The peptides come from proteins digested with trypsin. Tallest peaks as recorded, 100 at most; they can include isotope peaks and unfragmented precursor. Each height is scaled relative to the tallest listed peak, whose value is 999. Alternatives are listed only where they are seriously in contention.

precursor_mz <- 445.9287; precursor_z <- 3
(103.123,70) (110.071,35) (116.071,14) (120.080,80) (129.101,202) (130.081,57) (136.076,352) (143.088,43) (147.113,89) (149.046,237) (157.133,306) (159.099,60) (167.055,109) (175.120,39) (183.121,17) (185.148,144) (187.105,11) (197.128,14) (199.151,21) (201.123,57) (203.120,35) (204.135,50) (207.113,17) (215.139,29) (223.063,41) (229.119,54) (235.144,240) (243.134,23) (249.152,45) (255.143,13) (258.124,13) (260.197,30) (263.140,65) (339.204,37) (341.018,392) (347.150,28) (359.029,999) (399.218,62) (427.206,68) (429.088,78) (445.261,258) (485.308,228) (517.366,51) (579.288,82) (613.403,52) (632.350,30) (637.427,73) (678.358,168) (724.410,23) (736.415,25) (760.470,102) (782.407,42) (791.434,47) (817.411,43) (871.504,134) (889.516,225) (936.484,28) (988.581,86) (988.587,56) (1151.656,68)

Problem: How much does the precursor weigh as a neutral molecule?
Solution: 1334.764 Da, obtained as 3 × (m/z − 1.00728).

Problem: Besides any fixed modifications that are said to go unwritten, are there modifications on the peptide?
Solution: No, none.

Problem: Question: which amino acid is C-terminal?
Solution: It is lysine (K).

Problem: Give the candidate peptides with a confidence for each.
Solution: ALYVEFKPQLK
Confidence: 99%

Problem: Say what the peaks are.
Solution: imm F (120.080) | y1-H2O (129.101) | imm Y (136.076) | y1 (147.113) | a2 (157.133) | y2 (260.197) | PQL internal (339.204) | y4 (485.308) | y5 (613.403) | y6 (760.470) | y7-H2O (871.504) | y7 (889.516) | y8 (988.581) | y9 (1151.656)

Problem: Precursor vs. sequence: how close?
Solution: Error +3.3 ppm vs. calculated m/z 445.9272.

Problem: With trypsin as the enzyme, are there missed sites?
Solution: None were missed.

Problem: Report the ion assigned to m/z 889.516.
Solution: The ion at m/z 889.516 is y7, corresponding to the last 7 residues (EFKPQLK), charge 1+.